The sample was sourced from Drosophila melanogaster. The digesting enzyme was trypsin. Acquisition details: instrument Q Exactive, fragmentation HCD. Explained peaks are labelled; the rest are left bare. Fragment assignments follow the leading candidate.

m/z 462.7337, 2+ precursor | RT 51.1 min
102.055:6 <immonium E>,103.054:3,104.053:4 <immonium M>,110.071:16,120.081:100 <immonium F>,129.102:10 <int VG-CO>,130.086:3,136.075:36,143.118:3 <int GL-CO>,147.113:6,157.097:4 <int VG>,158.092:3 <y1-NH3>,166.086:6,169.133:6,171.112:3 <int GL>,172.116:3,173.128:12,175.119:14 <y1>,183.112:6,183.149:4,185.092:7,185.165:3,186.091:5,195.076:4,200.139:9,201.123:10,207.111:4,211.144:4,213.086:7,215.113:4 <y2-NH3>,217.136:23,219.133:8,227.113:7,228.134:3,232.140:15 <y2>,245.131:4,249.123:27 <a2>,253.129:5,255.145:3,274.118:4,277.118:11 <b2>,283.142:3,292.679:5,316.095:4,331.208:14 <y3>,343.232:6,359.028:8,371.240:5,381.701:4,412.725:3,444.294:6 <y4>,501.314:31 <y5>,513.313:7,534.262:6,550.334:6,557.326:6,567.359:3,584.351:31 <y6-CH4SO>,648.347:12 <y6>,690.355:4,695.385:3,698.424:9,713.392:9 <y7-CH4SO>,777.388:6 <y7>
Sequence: FEM[Oxidation]GLVGR
Reliability: 99%
Other possibilities: none
Theoretical neutral mass: 923.4535 Da; Precursor mass error: -0.7 ppm; Backbone bonds with an ion: 7 of 7; Source protein: Proteasome subunit alpha type-3 (Prosalpha7, Q9V5C6); Position in protein: 211-218; Protein's organism: Drosophila melanogaster; Measured neutral mass: 923.453 Da; Residues the ladder does not order: none